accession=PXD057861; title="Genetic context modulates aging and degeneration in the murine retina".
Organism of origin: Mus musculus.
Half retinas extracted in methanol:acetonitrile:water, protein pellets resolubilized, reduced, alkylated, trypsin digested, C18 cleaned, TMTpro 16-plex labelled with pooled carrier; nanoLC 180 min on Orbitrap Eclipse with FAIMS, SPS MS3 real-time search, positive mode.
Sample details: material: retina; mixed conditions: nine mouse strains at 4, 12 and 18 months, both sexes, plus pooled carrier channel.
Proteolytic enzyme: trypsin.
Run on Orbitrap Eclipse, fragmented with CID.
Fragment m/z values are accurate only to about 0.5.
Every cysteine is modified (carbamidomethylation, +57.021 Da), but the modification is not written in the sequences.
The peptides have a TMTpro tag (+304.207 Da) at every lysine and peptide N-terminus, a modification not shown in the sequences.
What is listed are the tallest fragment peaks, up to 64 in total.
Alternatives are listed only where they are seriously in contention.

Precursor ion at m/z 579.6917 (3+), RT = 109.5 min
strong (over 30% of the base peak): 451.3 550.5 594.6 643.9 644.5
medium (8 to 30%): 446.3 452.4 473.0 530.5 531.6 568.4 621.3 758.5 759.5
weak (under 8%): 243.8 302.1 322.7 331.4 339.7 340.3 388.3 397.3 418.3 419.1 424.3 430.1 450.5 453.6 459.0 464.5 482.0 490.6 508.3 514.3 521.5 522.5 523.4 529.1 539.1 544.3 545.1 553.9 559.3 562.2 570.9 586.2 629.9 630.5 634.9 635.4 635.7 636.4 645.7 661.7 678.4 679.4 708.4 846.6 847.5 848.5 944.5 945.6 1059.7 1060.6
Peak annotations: [(451.3, "y1+ +K"), (550.5, "y2+ +V"), (678.4, "y3+ +Q"), (397.3, "y4++ +D"), (418.3, "b1+ +I"), (531.6, "b2+ +I"), (644.5, "b3+ +L"), (758.5, "b4+ +N"), (944.5, "b5+ +W"), (473.0, "b5++"), (1059.7, "b6+ +D"), (530.5, "b6++"), (594.6, "b7++ +Q"), (643.9, "b8++ +V"), (452.4, "y1+ iso1"), (645.7, "b3+ iso1"), (759.5, "b4+ iso1")]
Call: IILNWDQVK (almost certain, 99%)
Precursor error: +2.9 ppm
Intensity explained: 72%
From protein: Contactin-4 (Cntn4, Q69Z26)
Position in protein: 917-925